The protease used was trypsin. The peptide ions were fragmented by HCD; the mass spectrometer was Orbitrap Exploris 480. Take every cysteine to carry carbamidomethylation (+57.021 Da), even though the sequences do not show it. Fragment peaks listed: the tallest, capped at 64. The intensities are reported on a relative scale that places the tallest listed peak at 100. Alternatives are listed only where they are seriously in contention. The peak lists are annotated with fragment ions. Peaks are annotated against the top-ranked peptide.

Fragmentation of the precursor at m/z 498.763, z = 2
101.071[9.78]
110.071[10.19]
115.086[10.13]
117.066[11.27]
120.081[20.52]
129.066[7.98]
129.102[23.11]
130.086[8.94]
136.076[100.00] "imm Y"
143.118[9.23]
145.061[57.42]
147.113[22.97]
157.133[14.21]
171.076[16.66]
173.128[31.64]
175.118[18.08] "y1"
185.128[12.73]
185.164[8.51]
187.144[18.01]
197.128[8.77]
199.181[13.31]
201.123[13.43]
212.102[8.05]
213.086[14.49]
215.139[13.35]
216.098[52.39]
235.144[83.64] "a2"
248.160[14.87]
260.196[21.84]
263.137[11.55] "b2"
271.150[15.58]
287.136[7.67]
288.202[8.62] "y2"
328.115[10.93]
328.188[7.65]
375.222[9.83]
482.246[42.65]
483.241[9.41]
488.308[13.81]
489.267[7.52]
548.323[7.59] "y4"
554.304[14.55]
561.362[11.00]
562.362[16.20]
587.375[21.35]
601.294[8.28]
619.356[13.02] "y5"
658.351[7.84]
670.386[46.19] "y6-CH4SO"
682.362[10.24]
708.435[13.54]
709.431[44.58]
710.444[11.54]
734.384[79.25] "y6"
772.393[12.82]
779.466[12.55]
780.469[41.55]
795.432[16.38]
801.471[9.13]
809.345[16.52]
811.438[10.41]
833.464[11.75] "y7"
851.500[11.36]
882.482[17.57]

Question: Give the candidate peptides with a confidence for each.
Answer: YVDAIM[Oxidation]IR 99%
Probably co-isolated: RNPNPDDVVIDIK (3+), giving y1 147.11, y2 260.20, b2 271.15, y3 375.22, b4 482.25, y4 488.31, y5 587.38, y7 801.47